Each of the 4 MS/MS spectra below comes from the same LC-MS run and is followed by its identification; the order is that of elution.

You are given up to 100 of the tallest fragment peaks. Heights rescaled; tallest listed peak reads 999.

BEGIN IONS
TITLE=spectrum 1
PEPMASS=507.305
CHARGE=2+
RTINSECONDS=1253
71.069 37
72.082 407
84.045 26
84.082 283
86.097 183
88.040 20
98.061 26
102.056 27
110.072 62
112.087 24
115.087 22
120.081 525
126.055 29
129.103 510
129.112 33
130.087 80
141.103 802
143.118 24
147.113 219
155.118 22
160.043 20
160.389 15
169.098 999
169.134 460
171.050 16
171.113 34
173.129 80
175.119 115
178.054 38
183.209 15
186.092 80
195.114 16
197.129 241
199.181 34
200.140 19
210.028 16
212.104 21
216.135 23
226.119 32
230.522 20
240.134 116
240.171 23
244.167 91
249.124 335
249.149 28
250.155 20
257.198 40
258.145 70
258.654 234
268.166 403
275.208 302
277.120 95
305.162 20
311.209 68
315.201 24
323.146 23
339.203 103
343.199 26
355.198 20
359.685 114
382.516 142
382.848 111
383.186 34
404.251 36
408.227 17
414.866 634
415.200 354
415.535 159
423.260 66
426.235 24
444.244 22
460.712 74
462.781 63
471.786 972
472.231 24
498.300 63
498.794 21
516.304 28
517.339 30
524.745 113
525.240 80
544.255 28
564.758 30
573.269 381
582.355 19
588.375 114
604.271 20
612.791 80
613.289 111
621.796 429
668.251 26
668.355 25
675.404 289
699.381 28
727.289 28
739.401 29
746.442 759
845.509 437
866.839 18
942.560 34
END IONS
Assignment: APVASALEKK
Posterior probability: 0.99
Close rivals: none close
Fragment matches:
  147.113 y1
  275.208 y2
  404.251 y3
  517.339 y4
  588.375 y5
  675.404 y6
  746.442 y7
  845.509 y8
  423.260 y8^2
  942.560 y9
  471.786 y9^2
  169.098 b2
  268.166 b3
  339.203 b4
  426.235 b5
  739.401 b8
  129.103 y1-H2O
  130.087 y1-NH3
  257.198 y2-H2O
  462.781 y9-H2O^2
  250.155 b3-H2O
  408.227 b5-H2O
  141.103 a2
  240.171 a3
  311.209 a4
  498.300 precursor-H2O^2
  498.794 precursor-NH3^2
  143.118 int(VA-CO)
  169.134 int(PV-CO)
  171.113 int(VA)
  197.129 int(PV)
  240.134 int(EK-H2O)
  258.145 int(EK)
  343.199 int(ASAL)
  355.198 int(PVAS)
  72.082 imm(V)
  84.045 imm(E-H2O)
  84.082 imm(K-NH3)
  86.097 imm(L/I)
  102.056 imm(E)

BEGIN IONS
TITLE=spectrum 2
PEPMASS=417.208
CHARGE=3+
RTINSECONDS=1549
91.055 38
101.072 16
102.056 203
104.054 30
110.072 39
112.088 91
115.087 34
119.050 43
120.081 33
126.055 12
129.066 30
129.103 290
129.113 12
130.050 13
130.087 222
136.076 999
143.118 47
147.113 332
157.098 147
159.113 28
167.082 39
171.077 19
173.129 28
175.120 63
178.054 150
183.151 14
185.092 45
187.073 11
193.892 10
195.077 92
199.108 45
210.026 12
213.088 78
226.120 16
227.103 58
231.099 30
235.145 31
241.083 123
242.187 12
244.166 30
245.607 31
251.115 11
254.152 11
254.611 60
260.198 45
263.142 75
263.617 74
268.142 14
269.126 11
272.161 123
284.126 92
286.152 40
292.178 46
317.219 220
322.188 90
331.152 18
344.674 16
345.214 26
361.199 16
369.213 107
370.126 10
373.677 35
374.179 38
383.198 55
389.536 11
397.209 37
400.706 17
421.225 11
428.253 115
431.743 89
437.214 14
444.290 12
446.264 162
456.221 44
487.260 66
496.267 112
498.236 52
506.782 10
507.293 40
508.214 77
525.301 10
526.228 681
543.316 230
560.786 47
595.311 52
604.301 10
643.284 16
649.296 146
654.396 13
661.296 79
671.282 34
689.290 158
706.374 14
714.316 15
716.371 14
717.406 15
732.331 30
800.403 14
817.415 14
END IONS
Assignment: EEERYPEGIK
Posterior probability: 0.99
Close rivals: none close
Fragment matches:
  147.113 y1
  260.198 y2
  317.219 y3
  159.113 y3^2
  446.264 y4
  543.316 y5
  272.161 y5^2
  706.374 y6
  431.743 y7^2
  496.267 y8^2
  560.786 y9^2
  129.103 y1-H2O
  130.087 y1-NH3
  242.187 y2-H2O
  428.253 y4-H2O
  525.301 y5-H2O
  487.260 y8-H2O^2
  241.083 b2-H2O
  370.126 b3-H2O
  526.228 b4-H2O
  263.617 b4-H2O^2
  689.290 b5-H2O
  102.056 a1
  231.099 a2
  187.073 int(EG)
  199.108 int(PE-CO)
  227.103 int(PE)
  268.142 int(ER-H2O)
  284.126 int(PEG)
  286.152 int(ER)
  397.209 int(PEGI)
  112.088 imm(R-NH3)
  129.113 imm(R)
  136.076 imm(Y)

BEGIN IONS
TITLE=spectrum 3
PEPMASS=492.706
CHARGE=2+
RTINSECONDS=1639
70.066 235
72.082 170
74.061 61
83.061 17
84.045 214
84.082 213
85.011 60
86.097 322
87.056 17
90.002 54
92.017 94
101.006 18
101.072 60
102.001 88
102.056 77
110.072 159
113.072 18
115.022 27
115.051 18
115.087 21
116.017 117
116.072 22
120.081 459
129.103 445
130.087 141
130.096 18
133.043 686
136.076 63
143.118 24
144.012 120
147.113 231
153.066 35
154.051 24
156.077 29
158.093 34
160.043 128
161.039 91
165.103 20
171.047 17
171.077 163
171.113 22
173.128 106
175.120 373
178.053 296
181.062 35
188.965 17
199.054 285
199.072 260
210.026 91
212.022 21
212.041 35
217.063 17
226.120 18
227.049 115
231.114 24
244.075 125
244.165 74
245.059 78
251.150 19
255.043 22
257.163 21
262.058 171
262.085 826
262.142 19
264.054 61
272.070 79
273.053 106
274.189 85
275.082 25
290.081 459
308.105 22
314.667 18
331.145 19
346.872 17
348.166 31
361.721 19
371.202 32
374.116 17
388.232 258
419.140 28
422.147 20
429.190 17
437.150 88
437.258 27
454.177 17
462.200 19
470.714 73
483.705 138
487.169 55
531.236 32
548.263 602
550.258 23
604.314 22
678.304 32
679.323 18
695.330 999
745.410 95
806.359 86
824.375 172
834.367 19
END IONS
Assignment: C[Carbamidomethyl]EFC[Carbamidomethyl]NVR
Posterior probability: 0.99
Close rivals: none close
Fragment matches:
  175.120 y1
  274.189 y2
  388.232 y3
  548.263 y4
  695.330 y5
  348.166 y5^2
  824.375 y6
  290.081 b2
  437.150 b3
  158.093 y1-NH3
  257.163 y2-NH3
  371.202 y3-NH3
  531.236 y4-NH3
  678.304 y5-NH3
  806.359 y6-H2O
  272.070 b2-H2O
  419.140 b3-H2O
  133.043 a1
  262.085 a2
  483.705 precursor-H2O^2
  275.082 int(C[Carbamidomethyl]N)
  308.105 int(FC[Carbamidomethyl])
  72.082 imm(V)
  84.045 imm(E-H2O)
  87.056 imm(N)
  102.056 imm(E)
  120.081 imm(F)

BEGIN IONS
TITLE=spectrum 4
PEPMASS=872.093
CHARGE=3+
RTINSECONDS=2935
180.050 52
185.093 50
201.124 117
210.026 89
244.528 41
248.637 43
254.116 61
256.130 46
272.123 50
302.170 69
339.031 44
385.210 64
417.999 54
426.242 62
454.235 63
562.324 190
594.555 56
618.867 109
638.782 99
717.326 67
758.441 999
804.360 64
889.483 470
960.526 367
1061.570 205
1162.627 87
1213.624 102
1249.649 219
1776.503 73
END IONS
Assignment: TVTTSSSGTNPSSSASTTAMPVTQSVK
Posterior probability: 0.90
Close rivals: none close
Fragment matches:
  562.324 y5
  758.441 y7
  889.483 y8
  960.526 y9
  1061.570 y10
  1162.627 y11
  1249.649 y12
  201.124 b2
  302.170 b3
  385.210 b4-H2O
  185.093 int(PS)
  254.116 int(PSS-H2O)
  272.123 int(PSS)

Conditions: Taxonomy: Homo sapiens. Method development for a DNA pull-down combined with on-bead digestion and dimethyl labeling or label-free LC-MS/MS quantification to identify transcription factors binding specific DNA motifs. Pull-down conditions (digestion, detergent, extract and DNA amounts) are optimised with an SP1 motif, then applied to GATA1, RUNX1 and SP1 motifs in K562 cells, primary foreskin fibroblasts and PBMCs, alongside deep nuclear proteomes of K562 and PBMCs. Sample details: treatment: SP1 motif DNA; method: label-free; reduction/alkylation: DTT and iodoacetamide. Acquired with HCD fragmentation.